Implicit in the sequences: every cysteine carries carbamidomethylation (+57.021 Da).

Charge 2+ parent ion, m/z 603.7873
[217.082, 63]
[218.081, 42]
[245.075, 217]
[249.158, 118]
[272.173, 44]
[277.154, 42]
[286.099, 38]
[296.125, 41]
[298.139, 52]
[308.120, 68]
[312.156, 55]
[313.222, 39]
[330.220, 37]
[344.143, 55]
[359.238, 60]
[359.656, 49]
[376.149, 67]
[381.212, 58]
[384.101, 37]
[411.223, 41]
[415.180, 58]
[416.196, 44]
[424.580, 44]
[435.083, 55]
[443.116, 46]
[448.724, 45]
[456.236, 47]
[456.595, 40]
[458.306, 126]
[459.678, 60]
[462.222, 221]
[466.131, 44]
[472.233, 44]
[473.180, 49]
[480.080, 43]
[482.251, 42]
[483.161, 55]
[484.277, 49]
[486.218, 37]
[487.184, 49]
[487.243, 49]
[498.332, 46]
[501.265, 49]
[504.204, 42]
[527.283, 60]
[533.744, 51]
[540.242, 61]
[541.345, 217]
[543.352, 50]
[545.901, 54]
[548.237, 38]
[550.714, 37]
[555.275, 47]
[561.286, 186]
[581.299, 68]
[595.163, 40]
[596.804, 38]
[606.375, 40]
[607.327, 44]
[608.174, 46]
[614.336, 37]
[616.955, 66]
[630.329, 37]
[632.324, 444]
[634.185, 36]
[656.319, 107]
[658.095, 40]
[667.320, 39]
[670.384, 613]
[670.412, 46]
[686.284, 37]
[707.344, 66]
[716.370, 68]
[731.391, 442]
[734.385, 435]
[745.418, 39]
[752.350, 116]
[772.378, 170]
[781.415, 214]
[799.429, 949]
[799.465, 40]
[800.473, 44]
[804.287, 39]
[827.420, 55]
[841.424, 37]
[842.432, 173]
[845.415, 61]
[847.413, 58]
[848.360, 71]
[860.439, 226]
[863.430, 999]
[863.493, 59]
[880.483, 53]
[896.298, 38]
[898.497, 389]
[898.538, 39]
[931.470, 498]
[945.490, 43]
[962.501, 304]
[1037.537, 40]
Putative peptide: DEVEEM[Oxidation]VLAR
ID confidence: 99%
Modifications: oxidation on M6 | Intensity explained: 43% | Bond coverage: 5 of 9 | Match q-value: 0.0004 | Observed mass: 1205.560 Da | Order taken from the database: D1-E2, E5-M6, L8-R10
Peak identities: {"y7": 863.430, "y7-CH4SO": 799.429, "y6-CH4SO": 670.384, "y6": 734.385, "y8-CH4SO": 898.497, "y8": 962.501, "b2": 245.075, "y5-CH4SO": 541.345, "y4": 458.306, "y6-H2O": 716.370, "internal-EM[Oxidation]V": 376.149, "a2": 217.082, "y7-H2O": 845.415, "y3": 359.238, "b3": 344.143, "b4": 473.180}

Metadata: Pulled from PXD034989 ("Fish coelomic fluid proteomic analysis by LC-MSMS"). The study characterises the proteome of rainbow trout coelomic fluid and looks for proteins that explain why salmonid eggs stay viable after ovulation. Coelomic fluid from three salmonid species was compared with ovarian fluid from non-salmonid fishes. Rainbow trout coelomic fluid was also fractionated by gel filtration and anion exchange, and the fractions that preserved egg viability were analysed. The proteins had been digested by trypsin. Measurements were performed with timsTOF Pro as the instrument.